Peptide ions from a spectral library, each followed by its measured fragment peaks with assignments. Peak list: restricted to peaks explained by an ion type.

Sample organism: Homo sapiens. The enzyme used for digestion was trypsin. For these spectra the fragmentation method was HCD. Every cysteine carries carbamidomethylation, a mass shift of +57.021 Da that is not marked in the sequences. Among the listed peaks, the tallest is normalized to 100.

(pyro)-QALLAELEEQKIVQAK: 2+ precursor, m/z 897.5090
129.103|19 (y1-H2O)
130.087|6 (y1-NH3)
147.113|16 (y1)
185.129|3 (int(AL))
201.088|5 (int(AE))
201.123|4 (y2-NH3)
218.150|28 (y2)
225.124|4 (int(EL-H2O))
228.134|6 (int(VQ))
243.134|7 (int(EL))
296.161|19 (b3)
314.171|9 (int(LAE))
328.198|9 (y3-H2O)
329.183|17 (y3-NH3)
346.210|21 (y3)
381.250|46 (a4)
409.245|100 (b4)
445.278|37 (y4)
480.283|76 (b5)
558.361|19 (y5)
593.343|7 (y10++)
593.849|8 (y10++ isotope)
609.323|35 (b6)
686.456|7 (y6)
693.386|9 (y12++)
722.410|8 (b7)
814.515|16 (y7)
888.992|6 (precursor-NH3++)
943.558|29 (y8)
1072.601|36 (y9)
1185.690|36 (y10)
1314.719|39 (y11)
1349.738|17 (b12)
1385.764|23 (y12)
1386.761|29 (y12 isotope)
1448.797|7 (b13)
Confidence: 0.99